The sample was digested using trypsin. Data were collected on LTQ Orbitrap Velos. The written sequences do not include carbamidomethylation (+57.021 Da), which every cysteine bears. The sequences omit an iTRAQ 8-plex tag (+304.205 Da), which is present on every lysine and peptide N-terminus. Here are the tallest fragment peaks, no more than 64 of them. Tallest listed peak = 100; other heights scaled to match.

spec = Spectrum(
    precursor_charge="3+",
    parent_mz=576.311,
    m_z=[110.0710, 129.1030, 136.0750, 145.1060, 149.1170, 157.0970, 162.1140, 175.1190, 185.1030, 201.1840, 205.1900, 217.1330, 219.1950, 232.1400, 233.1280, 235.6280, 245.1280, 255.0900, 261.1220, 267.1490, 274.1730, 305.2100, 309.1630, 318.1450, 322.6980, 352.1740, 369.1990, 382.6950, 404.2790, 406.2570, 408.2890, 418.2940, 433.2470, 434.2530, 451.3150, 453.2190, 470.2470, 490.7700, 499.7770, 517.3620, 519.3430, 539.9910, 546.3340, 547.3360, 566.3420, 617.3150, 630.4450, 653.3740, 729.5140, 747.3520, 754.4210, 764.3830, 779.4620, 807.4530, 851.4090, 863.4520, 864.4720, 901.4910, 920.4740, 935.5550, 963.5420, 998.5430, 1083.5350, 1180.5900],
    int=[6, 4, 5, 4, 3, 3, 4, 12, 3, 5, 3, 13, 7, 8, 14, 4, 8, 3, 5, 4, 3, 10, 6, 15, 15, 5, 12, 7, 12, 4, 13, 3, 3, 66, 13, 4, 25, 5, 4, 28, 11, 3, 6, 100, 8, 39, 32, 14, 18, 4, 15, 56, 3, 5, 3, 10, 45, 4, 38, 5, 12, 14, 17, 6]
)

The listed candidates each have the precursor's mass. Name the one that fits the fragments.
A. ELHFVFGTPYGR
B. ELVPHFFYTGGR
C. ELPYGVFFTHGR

ELPYGVFFTHGR, candidate C.

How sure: secure, 99%
Matched peaks: 110.07 = imm. H | 129.10 = int GV-CO | 136.08 = imm. Y | 157.10 = int GV | 175.12 = y1 | 185.10 = y3++ | 232.14 = y2 | 233.13 = int PY-CO | 235.63 = y4++ | 261.12 = int PY | 305.21 = intact tag | 309.16 = y5++ | 318.15 = int PYG | 352.17 = y3-NH3 | 369.20 = y3 | 382.70 = y6++ | 406.26 = a1 | 434.25 = b1 | 453.22 = y4-NH3 | 470.25 = y4 | 519.34 = a2 | 547.34 = b2 | 617.32 = y5 | 747.35 = y6-NH3 | 764.38 = y6 | 779.46 = a4 | 807.45 = b4 | 863.45 = y7 | 864.47 = b5 | 920.47 = y8 | 935.56 = a6 | 963.54 = b6 | 1083.54 = y9 | 1180.59 = y10